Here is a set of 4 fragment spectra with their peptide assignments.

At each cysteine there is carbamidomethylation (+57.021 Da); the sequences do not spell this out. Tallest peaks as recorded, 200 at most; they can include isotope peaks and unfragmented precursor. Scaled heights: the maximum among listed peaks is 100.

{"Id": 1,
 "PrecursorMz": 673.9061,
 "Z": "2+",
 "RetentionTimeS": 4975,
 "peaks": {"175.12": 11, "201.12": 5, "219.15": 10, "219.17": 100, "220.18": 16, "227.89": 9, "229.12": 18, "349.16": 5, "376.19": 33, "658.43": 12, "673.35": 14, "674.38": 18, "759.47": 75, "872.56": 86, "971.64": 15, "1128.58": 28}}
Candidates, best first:
#1 LDFVLTSLVALR, near certain, 99%
Marked peaks:
mz,ion
175.12,y1
658.43,y6
759.47,y7
872.56,y8
971.64,y9
229.12,b2
376.19,b3
201.12,a2

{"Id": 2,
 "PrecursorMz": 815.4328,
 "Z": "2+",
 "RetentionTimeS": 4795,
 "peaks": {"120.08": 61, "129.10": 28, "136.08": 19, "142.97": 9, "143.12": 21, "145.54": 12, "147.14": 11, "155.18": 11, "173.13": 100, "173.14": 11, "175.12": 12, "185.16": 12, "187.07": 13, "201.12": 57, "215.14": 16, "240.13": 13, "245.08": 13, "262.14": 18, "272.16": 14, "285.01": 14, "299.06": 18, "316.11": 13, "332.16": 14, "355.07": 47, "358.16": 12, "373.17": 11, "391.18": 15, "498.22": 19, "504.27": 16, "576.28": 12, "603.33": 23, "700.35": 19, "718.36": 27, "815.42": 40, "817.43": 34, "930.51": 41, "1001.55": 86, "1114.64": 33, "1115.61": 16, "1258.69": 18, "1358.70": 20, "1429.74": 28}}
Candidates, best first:
#1 SLADELALVDVLEDK, near certain, 99%
Marked peaks:
mz,ion
262.14,y2
391.18,y3
504.27,y4
603.33,y5
718.36,y6
817.43,y7
930.51,y8
1001.55,y9
1114.64,y10
1358.70,y12
1429.74,y13
201.12,b2
272.16,b3
700.35,b7
129.10,y1-H2O
373.17,y3-H2O
498.22,b5-H2O
173.13,a2
187.07,AD internal
245.08,DE internal
316.11,ADE internal
358.16,DEL internal

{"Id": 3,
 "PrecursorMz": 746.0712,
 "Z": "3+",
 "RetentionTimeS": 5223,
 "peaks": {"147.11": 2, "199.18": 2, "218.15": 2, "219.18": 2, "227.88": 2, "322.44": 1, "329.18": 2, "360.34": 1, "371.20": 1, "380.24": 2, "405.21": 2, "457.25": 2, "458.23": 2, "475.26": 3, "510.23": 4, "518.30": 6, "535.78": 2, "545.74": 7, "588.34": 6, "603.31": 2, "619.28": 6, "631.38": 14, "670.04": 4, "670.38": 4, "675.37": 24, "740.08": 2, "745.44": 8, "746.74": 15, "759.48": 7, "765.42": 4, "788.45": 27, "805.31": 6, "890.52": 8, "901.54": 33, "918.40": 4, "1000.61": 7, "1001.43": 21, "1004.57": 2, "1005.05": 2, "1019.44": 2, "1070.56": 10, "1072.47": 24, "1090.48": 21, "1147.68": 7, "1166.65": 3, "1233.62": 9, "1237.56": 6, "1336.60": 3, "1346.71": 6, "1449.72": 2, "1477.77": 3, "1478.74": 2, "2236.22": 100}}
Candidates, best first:
#1 LDLAGRDLTDYLMKILTER, near certain, 99%
Marked peaks:
mz,ion
405.21,y3
518.30,y4
631.38,y5
759.48,y6
380.24,y6++
890.52,y7
1004.57,y17++
670.04,y17+++
371.20,b7++
1070.56,b10
535.78,b10++
1233.62,b11
1346.71,b12
1477.77,b13
740.08,precursor-H2O+++
2236.22,precursor
670.38,y17+++ 13C

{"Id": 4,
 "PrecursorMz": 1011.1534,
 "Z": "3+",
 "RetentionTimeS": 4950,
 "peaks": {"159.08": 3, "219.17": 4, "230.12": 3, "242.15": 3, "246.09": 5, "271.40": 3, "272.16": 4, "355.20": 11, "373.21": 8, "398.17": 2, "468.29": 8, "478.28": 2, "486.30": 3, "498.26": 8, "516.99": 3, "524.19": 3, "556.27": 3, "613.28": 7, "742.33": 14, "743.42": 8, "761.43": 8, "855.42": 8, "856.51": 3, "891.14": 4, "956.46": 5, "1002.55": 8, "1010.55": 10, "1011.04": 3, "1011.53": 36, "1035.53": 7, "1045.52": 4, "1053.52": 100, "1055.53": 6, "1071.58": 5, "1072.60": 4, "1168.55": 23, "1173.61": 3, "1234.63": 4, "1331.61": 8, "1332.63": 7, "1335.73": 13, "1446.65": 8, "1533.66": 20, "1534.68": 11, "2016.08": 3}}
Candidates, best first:
#1 SALTIQFIQSYFVSDYDPTIEDSYTK, near certain, 99%
Marked peaks:
mz,ion
498.26,y4
613.28,y5
742.33,y6
855.42,y7
956.46,y8
1053.52,y9
1168.55,y10
1331.61,y11
1446.65,y12
1533.66,y13
159.08,b2
272.16,b3
373.21,b4
486.30,b5
761.43,b7
355.20,b4-H2O
468.29,b5-H2O
743.42,b7-H2O
1071.58,b10-H2O
1234.63,b11-H2O
242.15,IQ internal
398.17,SYF internal
556.27,PTIED internal
1534.68,y13 13C

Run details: This sample is of Homo sapiens origin. Protein cleavage by trypsin.